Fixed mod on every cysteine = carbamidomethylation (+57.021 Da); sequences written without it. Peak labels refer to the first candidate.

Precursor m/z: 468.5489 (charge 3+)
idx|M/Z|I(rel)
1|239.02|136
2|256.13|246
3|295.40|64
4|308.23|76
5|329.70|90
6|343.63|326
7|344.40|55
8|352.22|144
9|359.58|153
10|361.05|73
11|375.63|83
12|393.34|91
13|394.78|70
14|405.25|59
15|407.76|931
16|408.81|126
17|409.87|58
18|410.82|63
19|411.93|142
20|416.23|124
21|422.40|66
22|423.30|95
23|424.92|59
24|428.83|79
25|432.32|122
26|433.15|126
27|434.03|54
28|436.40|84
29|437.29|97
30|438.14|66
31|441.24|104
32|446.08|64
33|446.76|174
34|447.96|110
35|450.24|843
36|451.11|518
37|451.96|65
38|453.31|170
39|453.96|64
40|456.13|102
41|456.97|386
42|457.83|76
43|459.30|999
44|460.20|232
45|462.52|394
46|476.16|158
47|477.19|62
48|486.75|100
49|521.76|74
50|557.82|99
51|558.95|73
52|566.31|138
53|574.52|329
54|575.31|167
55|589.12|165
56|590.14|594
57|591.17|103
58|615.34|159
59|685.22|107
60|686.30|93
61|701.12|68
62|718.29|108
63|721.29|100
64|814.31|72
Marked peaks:
* 361.05 = y3
* 476.16 = y4
* 590.14 = y5
* 718.29 = y6
* 359.58 = y6^2+
* 574.52 = y10^2+
* 256.13 = b2
* 308.23 = b5^2+
* 343.63 = b6^2+
* 814.31 = b7
* 407.76 = b7^2+
* 557.82 = b10^2+
* 450.24 = b4-18
* 239.02 = b2-17 or y4^2+
* 615.34 = b5 or b11^2+
* 462.52 = p-18^3+
* 477.19 = y4 isotope
* 591.17 = y5 isotope
Proposed peptides:
1. VRPDM(+15.99)AQNN(+0.98)ADR | 0.80
2. VRPDM(+15.99)AQN(+0.98)NADR | 0.10
The site of the modification is ambiguous.

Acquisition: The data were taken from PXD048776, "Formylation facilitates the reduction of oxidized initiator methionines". The biological source of the sample is Escherichia coli. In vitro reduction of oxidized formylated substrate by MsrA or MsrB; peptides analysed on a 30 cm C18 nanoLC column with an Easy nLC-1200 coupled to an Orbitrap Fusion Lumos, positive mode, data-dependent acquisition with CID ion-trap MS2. Conditions of this sample: method: C18 nanoLC, Orbitrap Fusion Lumos, positive mode, DDA CID. Protease for the digest: trypsin. How were the ions fragmented? By CID. Fragments were measured at unit resolution, so match them within 0.5 m/z.